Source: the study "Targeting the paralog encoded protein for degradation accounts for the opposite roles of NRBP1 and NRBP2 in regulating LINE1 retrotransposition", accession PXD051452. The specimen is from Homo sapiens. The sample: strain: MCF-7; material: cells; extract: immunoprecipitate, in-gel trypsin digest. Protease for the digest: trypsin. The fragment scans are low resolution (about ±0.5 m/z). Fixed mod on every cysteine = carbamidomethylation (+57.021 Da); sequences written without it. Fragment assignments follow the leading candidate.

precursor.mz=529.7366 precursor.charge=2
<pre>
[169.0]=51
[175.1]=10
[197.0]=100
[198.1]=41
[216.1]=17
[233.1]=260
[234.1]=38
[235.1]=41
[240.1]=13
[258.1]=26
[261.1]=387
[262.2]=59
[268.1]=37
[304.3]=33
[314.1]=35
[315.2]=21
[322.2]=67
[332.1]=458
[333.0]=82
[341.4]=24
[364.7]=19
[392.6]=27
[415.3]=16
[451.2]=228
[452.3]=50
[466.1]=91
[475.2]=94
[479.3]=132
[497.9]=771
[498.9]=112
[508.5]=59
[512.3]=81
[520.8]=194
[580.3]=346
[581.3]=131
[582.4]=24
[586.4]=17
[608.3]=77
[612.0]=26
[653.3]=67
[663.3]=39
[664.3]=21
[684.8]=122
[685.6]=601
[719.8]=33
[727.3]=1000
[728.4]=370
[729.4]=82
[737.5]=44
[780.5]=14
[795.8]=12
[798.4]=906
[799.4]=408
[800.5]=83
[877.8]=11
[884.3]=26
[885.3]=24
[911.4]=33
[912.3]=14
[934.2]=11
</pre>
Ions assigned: a2+ = 233.1, b2+ = 261.1, b3-H2O+ = 314.1, y2+ = 322.2, b3+ = 332.1, y3+ = 451.2, y3+ iso1 = 452.3, b4+ = 479.3, prec-H2O++ = 520.8, y4+ = 580.3, y4+ iso1 = 581.3, b5+ = 608.3, y5+ = 727.3, y5+ iso1 = 728.4, y6+ = 798.4, y6+ iso1 = 799.4, b7+ = 884.3, y7+ = 911.4, y7+ iso1 = 912.3
Possible peptides: {"M[Oxidation]LAFEEM[Oxidation]R": "high, 99%"}
Elemental formula: C44H71N11O15S2 | Calculated monoisotopic mass: 1057.4573 Da | Cleavages seen: 7 of 7 | Protein: Centriolar coiled-coil protein of 110 kDa (CCP110, O43303) | Precursor neutral mass: 1057.459 Da | Order not fixed by the main ion series: none